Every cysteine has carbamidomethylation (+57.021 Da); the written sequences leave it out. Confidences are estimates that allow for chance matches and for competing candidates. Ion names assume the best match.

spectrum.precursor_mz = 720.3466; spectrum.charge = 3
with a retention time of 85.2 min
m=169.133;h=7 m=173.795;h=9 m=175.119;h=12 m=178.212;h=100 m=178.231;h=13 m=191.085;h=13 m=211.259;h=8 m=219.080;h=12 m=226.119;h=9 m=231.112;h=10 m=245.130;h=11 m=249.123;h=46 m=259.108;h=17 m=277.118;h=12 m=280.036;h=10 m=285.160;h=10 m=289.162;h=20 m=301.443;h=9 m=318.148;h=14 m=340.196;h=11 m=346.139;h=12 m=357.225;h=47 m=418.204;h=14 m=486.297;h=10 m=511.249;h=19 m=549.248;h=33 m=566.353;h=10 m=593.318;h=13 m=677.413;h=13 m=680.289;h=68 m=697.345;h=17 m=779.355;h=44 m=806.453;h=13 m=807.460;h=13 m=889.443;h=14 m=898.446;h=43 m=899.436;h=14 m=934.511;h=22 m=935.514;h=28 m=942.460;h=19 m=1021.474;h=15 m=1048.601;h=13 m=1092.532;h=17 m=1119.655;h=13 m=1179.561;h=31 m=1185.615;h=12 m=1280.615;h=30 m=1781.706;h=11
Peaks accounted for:
  175.12 y1 +R
  289.16 y3 +GG
  418.20 y4 +E
  549.25 y5 +M
  680.29 y6 +M
  779.36 y7 +V
  511.25 y8^2 +K[+114.0429]
  1092.53 y9 +A
  1179.56 y10 +S
  1280.62 y11 +T
  697.35 y12^2 +I
  898.45 y16^2
  277.12 b2 +EF
  889.44 y16-H2O^2
  259.11 b2-H2O
  346.14 b3-H2O
  249.12 a2
  245.13 int PF
Match: EFSPFGTITSAK[+114.0429]VMMEGGR (very high)
Modified residues: a diglycine remnant of ubiquitin on K12 | Chemical formula: C93H147N25O30S2 | Cleavages seen: 13 of 18 | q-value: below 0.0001 | Protein match: Polyadenylate-binding protein 1 (PABPC1, P11940) | Precursor neutral mass: 2158.018 Da

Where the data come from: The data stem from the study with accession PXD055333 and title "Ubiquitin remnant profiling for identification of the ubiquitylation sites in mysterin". Species sampled: Homo sapiens. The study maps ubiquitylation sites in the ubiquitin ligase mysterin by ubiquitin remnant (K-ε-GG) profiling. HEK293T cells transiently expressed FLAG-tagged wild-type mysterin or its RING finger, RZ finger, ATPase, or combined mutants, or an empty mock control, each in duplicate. Experimental condition: strain: HEK293T; material: cells; genotype: mysterin RING finger mutant (H4014N) overexpression; extract: K-ε-GG ubiquitin remnant peptide enrichment. The sample was digested using trypsin. Measured on Orbitrap Fusion Lumos (HCD).